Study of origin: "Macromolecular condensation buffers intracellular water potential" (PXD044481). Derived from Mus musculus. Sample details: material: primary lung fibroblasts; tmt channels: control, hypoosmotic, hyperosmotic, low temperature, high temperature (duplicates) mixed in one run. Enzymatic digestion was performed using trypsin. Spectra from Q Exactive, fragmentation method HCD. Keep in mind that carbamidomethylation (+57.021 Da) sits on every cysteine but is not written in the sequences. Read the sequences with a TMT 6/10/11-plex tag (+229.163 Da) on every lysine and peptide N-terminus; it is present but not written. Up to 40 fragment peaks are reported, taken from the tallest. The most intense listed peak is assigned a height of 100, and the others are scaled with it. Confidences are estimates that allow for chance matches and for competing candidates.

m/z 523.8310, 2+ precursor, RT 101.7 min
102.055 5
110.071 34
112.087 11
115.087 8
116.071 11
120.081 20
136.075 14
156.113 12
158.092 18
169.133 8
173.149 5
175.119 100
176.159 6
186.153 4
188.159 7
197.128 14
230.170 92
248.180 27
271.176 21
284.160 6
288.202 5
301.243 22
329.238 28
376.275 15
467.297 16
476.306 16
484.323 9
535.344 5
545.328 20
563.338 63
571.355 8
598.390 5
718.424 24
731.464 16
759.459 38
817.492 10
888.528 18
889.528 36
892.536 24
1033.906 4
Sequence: VFSPVIR
Probability correct: 98%
Modified residues: only the fixed ones
Calculated monoisotopic mass: 1045.6487 Da
Precursor mass error: -1.2 ppm
Bond coverage: 5 of 6
Protein match: Protein capicua homolog (Cic, Q924A2)
Organism: Mus musculus
Precursor neutral mass: 1045.647 Da
Peak labels:
112.087 immonium R-NH3
120.081 immonium F
158.092 y(1)-NH3
169.133 internal-PV-CO
175.119 y(1)
197.128 internal-PV
230.170 tag ion
271.176 y(2)-NH3
284.160 internal-SPV
288.202 y(2)
301.243 a(1)
329.238 b(1)
467.297 y(4)-NH3
476.306 b(2)
484.323 y(4)
535.344 a(3)
545.328 b(3)-H2O
563.338 b(3)
571.355 y(5)
718.424 y(6)
731.464 a(5)
759.459 b(5)